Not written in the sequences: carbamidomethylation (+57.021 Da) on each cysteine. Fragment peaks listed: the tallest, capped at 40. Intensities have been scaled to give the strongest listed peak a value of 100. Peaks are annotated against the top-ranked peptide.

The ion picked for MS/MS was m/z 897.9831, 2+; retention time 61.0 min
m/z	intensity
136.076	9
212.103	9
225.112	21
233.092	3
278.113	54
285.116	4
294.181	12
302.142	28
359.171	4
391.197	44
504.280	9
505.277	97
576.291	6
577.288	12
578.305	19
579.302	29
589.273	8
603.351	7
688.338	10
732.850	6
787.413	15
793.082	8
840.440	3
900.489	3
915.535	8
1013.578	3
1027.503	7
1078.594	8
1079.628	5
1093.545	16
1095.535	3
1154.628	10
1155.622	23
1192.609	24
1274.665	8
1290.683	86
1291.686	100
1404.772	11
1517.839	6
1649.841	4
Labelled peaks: immonium Y (136.076), int. PN (212.103), b2 (278.113), y2 (294.181), int. PNF (359.171), b3 (391.197), b4 (504.280), y4 (505.277), b5 (603.351), b8 (915.535), b9 (1078.594), y9 (1093.545), y10 (1192.609), y11-17 (1274.665), b11 (1290.683), y11 (1291.686), y12 (1404.772), y13 (1517.839)
Top hit: YNLIVVGRYPDPNFK, probability 0.99
PTMs: none | Chemical formula: C85H127N21O22 | Calculated mass: 1793.9465 Da | Error: +2.9 ppm | Intensity explained: 69% | From protein: DNA damage-binding protein 2 (DDB2, Q92466) | Protein positions: 348-362 | Species: Homo sapiens | Residues the ladder does not order: Y1-N2, G7-R8, P10-D11, P12-N13, F14-K15

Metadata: Species: Homo sapiens. Experimental condition: strain: U2OS; treatment: hydroxyurea; time: 24 h; extract: His10-SUMO-2 conjugate purification (denaturing). The enzyme used for digestion was trypsin. The data were collected using HCD fragmentation.